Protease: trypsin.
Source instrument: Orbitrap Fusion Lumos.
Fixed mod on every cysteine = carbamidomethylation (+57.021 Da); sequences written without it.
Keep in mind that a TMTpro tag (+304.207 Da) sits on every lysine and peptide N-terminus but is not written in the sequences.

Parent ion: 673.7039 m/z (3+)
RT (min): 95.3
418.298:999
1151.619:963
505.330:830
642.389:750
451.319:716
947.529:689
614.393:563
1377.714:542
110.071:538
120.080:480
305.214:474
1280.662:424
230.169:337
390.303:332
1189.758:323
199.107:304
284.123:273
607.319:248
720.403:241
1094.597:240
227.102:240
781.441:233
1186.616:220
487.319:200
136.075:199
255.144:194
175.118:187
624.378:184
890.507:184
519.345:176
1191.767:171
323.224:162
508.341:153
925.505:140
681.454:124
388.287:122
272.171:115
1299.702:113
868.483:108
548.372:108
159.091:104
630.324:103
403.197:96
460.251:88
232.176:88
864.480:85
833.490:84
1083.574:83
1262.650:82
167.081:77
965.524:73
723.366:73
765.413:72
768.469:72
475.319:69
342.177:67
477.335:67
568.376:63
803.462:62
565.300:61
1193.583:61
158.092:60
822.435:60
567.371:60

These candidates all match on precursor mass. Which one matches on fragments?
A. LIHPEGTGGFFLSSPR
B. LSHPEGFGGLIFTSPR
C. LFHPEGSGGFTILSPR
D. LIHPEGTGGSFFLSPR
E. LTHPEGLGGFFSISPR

The answer is LSHPEGFGGLIFTSPR, option B.

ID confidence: confident, 99%
Assignments: y1 at 175.118 | y2 at 272.171 | y4 at 460.251 | y5 at 607.319 | y6 at 720.403 | y7 at 833.490 | y8 at 890.507 | y9 at 947.529 | y10 at 1094.597 | y11 at 1151.619 | y12 at 1280.662 | y13 at 1377.714 | b1 at 418.298 | b2 at 505.330 | b3 at 642.389 | b5 at 868.483 | b6 at 925.505 | b8²⁺ at 565.300 | b9 at 1186.616 | b10 at 1299.702 | y1-NH3 at 158.092 | y2-NH3 at 255.144 | y3-NH3 at 342.177 | y12-H2O at 1262.650 | b2-H2O at 487.319 | b3-H2O at 624.378 | a1 at 390.303 | a2 at 477.335 | a3 at 614.393 | int. PE-CO at 199.107 | int. PE at 227.102 | int. PEG at 284.123 | imm(H) at 110.071 | imm(F) at 120.080 | tag ion at 305.214